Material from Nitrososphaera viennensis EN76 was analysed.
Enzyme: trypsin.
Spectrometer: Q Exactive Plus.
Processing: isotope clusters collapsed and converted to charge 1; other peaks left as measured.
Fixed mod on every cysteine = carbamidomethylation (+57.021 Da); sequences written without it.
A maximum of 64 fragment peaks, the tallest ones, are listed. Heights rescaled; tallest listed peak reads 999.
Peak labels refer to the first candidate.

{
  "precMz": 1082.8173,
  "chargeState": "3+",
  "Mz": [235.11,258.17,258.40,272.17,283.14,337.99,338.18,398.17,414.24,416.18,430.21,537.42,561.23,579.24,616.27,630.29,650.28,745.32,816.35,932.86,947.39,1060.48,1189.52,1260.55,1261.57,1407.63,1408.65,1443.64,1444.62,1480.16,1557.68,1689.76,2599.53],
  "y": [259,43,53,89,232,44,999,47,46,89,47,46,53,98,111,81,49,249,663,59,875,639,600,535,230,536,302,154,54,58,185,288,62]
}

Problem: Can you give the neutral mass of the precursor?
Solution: The expression (m/z − 1.00728) × 3 evaluates to 3245.430 Da.

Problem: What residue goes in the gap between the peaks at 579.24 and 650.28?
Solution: Observed 71.04, residue mass 71.04, matched to alanine (A).

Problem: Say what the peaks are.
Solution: {"338.18": "y2 +YR", "616.27": "y4 +YD", "745.32": "y5 +E", "816.35": "y6 +A", "947.39": "y7 +M", "1060.48": "y8 +I", "1189.52": "y9 +E", "1260.55": "y10 +A", "1407.63": "y11 +F", "1689.76": "y14 +PGQ", "235.11": "b2 +YA", "579.24": "b5 +SQE", "650.28": "b6 +A", "1443.64": "b12", "1557.68": "b13 +N", "561.23": "b5-H2O", "283.14": "int PGQ", "416.18": "int ASQE", "430.21": "int PGQF", "630.29": "int PGQFAE"}

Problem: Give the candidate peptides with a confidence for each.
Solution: YASQEAYEMKLENPGQFAEIMAEYDYR
Confidence: secure, 99%
Runners-up: none close

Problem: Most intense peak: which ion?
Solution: Peak at m/z 338.18, assigned y2: the last 2 residues (YR), charge 1+.